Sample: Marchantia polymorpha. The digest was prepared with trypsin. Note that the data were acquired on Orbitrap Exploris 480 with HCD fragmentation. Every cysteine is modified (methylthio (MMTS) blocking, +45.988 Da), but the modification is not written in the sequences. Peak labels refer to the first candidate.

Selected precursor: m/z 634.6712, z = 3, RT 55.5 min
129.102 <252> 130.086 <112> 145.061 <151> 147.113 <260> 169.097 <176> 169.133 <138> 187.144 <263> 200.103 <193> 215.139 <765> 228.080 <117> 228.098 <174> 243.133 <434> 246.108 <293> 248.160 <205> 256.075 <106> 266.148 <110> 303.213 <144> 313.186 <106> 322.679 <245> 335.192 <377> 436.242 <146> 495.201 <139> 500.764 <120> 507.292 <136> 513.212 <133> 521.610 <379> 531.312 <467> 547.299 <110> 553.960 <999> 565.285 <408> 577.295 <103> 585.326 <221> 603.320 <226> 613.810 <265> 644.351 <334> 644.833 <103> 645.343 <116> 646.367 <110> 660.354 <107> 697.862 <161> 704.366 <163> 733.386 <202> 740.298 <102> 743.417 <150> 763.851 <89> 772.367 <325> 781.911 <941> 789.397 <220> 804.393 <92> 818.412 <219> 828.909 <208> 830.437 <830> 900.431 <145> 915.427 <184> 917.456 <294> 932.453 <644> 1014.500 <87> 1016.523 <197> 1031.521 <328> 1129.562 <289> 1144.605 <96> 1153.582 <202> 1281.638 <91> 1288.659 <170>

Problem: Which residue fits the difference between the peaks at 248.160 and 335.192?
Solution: Delta = 87.032; match: serine (S) (residue mass 87.032).

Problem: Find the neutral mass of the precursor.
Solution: 1900.992 Da, found by subtracting 1.00728 from the m/z and multiplying the difference by 3.

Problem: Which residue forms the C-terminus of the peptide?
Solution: It is lysine (K).

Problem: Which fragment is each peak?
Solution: 147.113 is y1 +K | 248.160 is y2 +T | 335.192 is y3 +S | 531.312 is y5 +PV | 660.354 is y6 +E | 789.397 is y7 +E | 917.456 is y8 +Q | 1016.523 is y9 +V | 1153.582 is y10 +H | 577.295 is y10^2 | 1281.638 is y11 +Q | 697.862 is y12^2 +I | 733.386 is y13^2 +A | 781.911 is y14^2 +P | 521.610 is y14^3 | 830.437 is y15^2 +P | 553.960 is y15^3 | 243.133 is b2 +IE | 129.102 is y1-18 | 130.086 is y1-17 | 772.367 is y7-17 | 900.431 is y8-17 | 215.139 is a2 | 169.097 is int(PA) | 266.148 is int(PPA) | 313.186 is int(AIQ) | 507.292 is int(PPAIQ) | 547.299 is int(PAIQH) | 644.351 is int(PPAIQH) | 646.367 is int(PAIQHV)

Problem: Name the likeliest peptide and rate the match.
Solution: IEPPAIQHVQEEPVSTK
Estimated confidence: near certain